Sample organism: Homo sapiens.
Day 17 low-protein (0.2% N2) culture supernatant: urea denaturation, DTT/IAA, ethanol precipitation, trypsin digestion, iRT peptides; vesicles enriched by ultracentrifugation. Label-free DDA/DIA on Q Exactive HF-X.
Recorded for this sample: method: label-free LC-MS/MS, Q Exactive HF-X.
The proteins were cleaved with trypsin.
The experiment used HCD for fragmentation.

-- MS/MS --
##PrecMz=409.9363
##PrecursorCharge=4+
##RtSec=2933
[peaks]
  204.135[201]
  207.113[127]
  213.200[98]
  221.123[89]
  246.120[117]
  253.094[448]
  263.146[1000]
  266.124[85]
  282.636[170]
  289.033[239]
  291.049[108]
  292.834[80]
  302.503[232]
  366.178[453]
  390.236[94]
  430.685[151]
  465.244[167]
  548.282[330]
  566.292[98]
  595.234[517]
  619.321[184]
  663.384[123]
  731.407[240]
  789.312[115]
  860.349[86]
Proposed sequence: QVDVTSFAGHPC[Cysteinyl]TR (35%)
Labelled peaks: 595.234 [y4], 430.685 [y7++], 789.312 [y6], 860.349 [y7]